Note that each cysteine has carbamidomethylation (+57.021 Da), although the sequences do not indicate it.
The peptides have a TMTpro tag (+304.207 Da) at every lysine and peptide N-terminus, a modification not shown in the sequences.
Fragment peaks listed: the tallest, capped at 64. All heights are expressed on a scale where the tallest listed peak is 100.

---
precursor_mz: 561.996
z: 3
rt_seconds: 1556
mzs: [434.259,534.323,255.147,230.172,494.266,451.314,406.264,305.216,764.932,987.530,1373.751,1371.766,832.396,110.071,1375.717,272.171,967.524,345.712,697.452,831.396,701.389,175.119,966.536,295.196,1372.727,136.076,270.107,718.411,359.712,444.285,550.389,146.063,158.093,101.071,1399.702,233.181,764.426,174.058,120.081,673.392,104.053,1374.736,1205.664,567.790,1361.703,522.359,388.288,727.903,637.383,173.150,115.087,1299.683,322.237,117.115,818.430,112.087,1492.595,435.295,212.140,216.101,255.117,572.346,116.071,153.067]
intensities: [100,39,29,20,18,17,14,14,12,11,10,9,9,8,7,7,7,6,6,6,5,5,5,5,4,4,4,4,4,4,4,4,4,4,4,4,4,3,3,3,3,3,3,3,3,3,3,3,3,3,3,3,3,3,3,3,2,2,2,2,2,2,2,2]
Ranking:
  RQEPGDFVK (confidence 99%)
Modified residues: only the fixed ones | Calculated monoisotopic mass: 1682.9601 Da | Bonds covered: 5 of 8 | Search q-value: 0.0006 | Protein: Gamma-aminobutyric acid receptor subunit alpha-3 (Gabra3, P26049) | Residues: 34-42 | Precursor neutral mass: 1682.966 Da
Annotated peaks:
101.07,imm Q
112.09,imm R-NH3
120.08,imm F
295.20,b2++
305.22,tag ion
359.71,b3++
451.31,y1
494.27,b6++
550.39,y2
567.79,b7++
572.35,b2-NH3
697.45,y3
701.39,b3-NH3
718.41,b3
987.53,b6
1205.66,y8-H2O

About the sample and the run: The sample under study is from Mus musculus. Conditions of this sample: material: medial prefrontal cortex. The sample was digested using trypsin. Mass spectrometer used: Orbitrap Fusion Lumos.